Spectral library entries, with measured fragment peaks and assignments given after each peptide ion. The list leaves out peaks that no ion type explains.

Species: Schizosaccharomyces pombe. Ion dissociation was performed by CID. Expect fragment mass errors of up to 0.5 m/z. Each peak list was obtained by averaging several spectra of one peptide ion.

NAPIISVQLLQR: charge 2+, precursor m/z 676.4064
303.30	8	y2
416.30	7	y3
491.40	4	b5-H2O
509.40	6	b5
529.30	7	y4
584.00	100	y10²⁺
657.40	18	y5
756.50	7	y6
823.40	4	b8
843.50	20	y7
844.60	5	y7 isotope
936.60	5	b9
956.60	12	y8
957.70	3	y8 isotope
1049.60	10	b10
1050.70	4	b10 isotope
1166.70	9	y10
1167.70	3	y10 isotope
1177.60	7	b11
1178.70	3	b11 isotope
Conf.: 99%

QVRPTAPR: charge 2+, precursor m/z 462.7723
255.10	2	y2-NH3
272.20	2	y2
399.20	4	y7²⁺
444.40	18	y4
454.00	100	p-H2O²⁺
541.30	13	y5
542.40	3	y5 isotope
636.30	2	b6-NH3
637.40	1	b6-NH3 isotope
653.30	4	b6
750.60	2	b7
751.50	1	b7 isotope
Conf.: 99%

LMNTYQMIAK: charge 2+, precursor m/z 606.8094
218.20	5	y2
359.30	5	b3
442.20	3	b4-H2O
460.40	7	b4
461.40	2	b4 isotope
462.40	10	y4
475.90	34	y8-H2O²⁺
541.50	10	y9-H2O²⁺
550.30	9	y9²⁺
573.40	7	y5-NH3
574.40	2	y5-NH3 isotope
751.40	4	b6
752.60	2	b6 isotope
753.50	25	y6
754.50	7	y6 isotope
836.60	3	y7-H2O
854.50	22	y7
882.40	8	b7
950.50	24	y8-H2O
968.60	100	y8
969.60	25	y8 isotope
995.50	9	b8
1066.60	6	b9
Conf.: 99%

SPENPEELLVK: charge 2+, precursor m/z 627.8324
246.20	8	y2
296.20	9	b3-H2O
314.20	7	b3
359.30	6	y3
411.10	10	b4-NH3
414.30	17	y7²⁺
428.20	19	b4
429.40	7	b4 isotope
472.40	8	y4
584.30	21	y10²⁺ or y5-NH3
619.10	68	p-H2O²⁺
619.80	13	p-NH3²⁺
827.50	100	y7
828.60	35	y7 isotope
941.50	31	y8
942.50	8	y8 isotope
1070.70	12	y9
1071.60	6	y9 isotope
1108.60	5	b10
Conf.: 99%

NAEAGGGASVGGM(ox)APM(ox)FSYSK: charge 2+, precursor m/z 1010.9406
397.20	7	y3
484.30	12	y4
631.20	5	y5
778.40	7	y6
796.30	18	b10-H2O
814.30	12	b10
818.40	9	y17²⁺
853.90	32	y18²⁺
875.30	51	y7
876.30	14	y7 isotope
918.50	11	y19²⁺
946.40	30	y8
947.60	13	y8 isotope
1057.30	9	b13-H2O
1128.40	13	b14-H2O
1146.40	13	b14
1147.30	9	b14 isotope
1150.30	23	y10
1151.40	12	y10 isotope
1207.50	100	y11
1208.50	32	y11 isotope
1306.50	17	y12
1307.60	11	y12 isotope
1393.50	28	y13
1394.60	24	y13 isotope
1464.60	8	y14
1537.60	7	b17
1578.80	5	y16
1635.60	7	y17
1787.70	10	b19
Conf.: 99%